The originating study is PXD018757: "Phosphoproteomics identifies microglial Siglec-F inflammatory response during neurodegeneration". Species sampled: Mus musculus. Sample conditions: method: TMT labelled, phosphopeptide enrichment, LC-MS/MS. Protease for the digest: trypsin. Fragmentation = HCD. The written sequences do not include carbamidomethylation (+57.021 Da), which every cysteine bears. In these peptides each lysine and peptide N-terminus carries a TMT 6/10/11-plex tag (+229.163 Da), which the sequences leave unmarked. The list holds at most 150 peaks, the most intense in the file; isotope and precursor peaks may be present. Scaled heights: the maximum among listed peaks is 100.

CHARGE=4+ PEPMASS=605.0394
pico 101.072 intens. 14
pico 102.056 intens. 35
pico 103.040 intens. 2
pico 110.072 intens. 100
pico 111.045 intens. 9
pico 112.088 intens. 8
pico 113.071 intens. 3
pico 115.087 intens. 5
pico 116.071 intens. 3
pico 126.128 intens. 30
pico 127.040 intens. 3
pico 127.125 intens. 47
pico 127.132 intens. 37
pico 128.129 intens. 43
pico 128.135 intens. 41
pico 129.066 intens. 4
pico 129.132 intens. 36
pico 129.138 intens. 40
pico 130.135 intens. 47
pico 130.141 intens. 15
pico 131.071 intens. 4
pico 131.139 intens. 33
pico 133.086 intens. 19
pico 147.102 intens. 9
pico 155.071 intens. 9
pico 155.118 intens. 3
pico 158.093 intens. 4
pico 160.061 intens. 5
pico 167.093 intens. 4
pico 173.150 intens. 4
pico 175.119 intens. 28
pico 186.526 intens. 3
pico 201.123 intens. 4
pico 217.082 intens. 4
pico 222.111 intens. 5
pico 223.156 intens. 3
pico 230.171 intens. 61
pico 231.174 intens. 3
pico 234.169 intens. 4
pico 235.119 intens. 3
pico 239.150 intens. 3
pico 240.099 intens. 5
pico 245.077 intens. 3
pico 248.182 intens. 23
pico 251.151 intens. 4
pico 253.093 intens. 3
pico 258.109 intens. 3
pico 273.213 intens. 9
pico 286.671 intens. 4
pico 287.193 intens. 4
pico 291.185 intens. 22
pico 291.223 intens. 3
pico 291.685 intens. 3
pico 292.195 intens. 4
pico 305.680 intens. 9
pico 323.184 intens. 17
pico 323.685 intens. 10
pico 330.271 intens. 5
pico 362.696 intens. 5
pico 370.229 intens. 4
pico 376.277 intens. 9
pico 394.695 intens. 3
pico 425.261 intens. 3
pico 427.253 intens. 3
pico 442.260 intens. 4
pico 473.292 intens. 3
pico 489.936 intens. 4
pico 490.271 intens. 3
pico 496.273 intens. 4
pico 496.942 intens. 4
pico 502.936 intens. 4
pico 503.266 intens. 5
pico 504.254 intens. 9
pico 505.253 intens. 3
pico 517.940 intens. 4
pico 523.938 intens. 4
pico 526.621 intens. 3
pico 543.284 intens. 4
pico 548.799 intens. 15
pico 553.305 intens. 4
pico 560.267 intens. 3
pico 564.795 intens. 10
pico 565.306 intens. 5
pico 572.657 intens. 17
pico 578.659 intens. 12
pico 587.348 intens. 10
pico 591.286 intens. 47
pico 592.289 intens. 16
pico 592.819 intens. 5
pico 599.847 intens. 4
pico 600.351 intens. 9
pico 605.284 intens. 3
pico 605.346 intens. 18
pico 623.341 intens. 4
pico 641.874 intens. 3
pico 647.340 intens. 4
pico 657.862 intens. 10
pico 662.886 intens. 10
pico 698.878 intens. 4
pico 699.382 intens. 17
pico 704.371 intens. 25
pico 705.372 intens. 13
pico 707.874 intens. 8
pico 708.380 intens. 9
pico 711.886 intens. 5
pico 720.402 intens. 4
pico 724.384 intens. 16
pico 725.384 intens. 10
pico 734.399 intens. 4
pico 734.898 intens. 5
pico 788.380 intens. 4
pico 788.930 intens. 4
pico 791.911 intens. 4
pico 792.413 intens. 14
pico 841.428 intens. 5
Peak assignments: 110.07: immonium H, 230.17: tag ion, 130.14: reporter, 127.13: reporter, 591.29: y5, 128.13: reporter, 128.14: reporter, 129.14: reporter, 127.13: reporter, 129.13: reporter, 131.14: reporter, 126.13: reporter, 175.12: y1, 704.37: y6, 592.29: y5 13C, 130.14: reporter, 101.07: immonium Q, 705.37: y6 13C, 504.25: y4, 112.09: immonium R-NH3, 841.43: y7, 599.85: y8++, 158.09: y1-NH3, 788.38: b6-H3PO4, 287.19: b1, 370.23: b2-CH4SO, 560.27: b4-H3PO4, 505.25: y4 13C, 427.25: b3-CH4SO, 231.17: tag ion 13C
ID: GM(+15.99)GS(+79.97)LDAM(+15.99)DKHLSSQNR (prob. 0.99)
Modified residues: oxidation on M2, phosphorylation on S4 and oxidation on M8; Chemical formula: C89[13C]8H164N27[15N]2O36PS2; Theoretical neutral mass: 2416.1282 Da; Bonds covered: 7 of 16; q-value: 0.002; Source protein: Inosine-5'-monophosphate dehydrogenase 2 (Impdh2, P24547); Location: 413-429; Protein's organism: Mus musculus